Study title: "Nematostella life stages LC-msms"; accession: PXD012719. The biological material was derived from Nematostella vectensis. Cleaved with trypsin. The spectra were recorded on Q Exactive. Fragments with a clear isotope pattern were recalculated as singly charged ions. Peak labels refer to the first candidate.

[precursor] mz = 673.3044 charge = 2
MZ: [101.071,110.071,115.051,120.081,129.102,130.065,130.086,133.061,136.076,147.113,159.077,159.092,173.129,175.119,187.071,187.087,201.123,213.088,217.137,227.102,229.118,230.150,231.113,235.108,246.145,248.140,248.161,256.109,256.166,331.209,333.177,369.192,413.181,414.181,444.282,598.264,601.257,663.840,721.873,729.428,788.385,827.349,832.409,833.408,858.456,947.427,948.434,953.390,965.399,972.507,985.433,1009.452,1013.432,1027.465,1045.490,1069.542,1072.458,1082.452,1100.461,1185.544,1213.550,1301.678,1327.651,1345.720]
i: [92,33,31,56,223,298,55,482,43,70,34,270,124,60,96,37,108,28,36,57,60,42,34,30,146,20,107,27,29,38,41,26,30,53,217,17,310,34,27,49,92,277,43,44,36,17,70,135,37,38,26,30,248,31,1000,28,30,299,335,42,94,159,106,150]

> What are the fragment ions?
133.061 -> y1; 246.145 -> y2; 333.177 -> y3; 601.257 -> b5; 827.349 -> b7; 414.181 -> b7++; 1013.432 -> b8; 1100.461 -> b9; 1213.550 -> b10; 115.051 -> y1-H2O; 229.118 -> y2-NH3; 1082.452 -> b9-H2O; 985.433 -> a8; 413.181 -> internal PEW; 159.092 -> imm W

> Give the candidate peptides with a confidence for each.
AEREDPEWSLN
Est. probability: 99%

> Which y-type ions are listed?
y1, y2 and y3.